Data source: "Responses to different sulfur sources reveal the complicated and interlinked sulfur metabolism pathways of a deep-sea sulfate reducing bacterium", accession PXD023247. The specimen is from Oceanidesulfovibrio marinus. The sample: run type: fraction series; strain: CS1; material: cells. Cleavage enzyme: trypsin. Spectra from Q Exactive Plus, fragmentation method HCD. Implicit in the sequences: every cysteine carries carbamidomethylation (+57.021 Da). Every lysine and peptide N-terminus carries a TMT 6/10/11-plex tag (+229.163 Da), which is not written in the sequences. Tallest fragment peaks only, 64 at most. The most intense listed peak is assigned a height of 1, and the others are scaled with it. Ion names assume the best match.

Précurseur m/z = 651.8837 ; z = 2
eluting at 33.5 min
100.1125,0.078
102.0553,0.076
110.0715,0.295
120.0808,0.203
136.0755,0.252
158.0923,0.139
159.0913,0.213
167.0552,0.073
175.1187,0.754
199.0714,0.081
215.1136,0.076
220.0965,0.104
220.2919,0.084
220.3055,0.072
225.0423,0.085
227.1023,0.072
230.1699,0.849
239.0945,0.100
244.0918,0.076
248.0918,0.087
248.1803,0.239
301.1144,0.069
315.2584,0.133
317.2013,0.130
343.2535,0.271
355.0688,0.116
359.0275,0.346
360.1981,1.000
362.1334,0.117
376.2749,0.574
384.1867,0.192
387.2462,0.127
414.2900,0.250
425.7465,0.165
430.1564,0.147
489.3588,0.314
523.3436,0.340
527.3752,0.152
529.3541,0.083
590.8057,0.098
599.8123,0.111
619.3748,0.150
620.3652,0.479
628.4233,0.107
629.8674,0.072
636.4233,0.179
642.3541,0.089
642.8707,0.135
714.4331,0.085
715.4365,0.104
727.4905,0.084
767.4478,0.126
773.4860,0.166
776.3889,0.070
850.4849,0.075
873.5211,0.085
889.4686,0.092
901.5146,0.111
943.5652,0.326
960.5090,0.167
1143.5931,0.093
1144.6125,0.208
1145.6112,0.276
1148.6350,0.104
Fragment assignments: 175.1187 (y1); 360.1981 (y4); 776.3889 (y8); 889.4686 (y9); 960.5090 (y10); 343.2535 (b1); 414.2900 (b2); 527.3752 (b3); 628.4233 (b4); 727.4905 (b5); 943.5652 (b7); 158.0923 (y1-NH3); 215.1136 (y2-NH3); 315.2584 (a1); 642.8707 (parent-H2O^2); 244.0918 (internal DGA); 301.1144 (internal DGAG); 230.1699 (cleaved tag)
Top hit: LALTVTDGAGR (99%)
Elemental formula: C53[13C]4H100N15[15N]O18; Bond coverage: 7 of 10; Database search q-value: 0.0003; Taxon: Oceanidesulfovibrio marinus; Observed mass: 1301.753 Da